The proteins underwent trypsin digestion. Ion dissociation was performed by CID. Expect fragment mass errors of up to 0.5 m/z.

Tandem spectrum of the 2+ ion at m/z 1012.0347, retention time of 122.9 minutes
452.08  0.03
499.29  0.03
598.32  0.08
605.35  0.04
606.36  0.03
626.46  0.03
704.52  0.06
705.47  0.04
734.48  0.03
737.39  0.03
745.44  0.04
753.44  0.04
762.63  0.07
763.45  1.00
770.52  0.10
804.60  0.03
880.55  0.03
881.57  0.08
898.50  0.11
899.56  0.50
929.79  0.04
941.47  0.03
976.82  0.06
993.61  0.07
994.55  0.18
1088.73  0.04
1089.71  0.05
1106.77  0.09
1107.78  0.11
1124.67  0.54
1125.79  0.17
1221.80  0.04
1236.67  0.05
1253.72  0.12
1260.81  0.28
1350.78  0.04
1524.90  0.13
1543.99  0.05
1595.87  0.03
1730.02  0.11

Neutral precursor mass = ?
2022.055 Da, found by subtracting 1.00728 from the m/z and multiplying the difference by 2.

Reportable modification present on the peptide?
Yes, the following: a heavy SILAC label on K12.

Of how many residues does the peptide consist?
Residue count: 19.

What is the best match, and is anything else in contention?
DAVNVGDVQILK(+8)PGESVQF (prob. 99%)

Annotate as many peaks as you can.
mz,ion
763.45,y7
899.56,y8
1253.72,y11
734.48,y13^2
1524.90,y14
499.29,b5
770.52,b8
898.50,b9
1124.67,b11
1260.81,b12
1543.99,b15
1730.02,b17
745.44,y7-H2O
1236.67,y11-NH3
753.44,b8-NH3
880.55,b9-H2O
993.61,b10-H2O
994.55,b10-NH3
1106.77,b11-H2O
1107.78,y10-H2O or b11-NH3

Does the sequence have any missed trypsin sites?
The peptide contains none.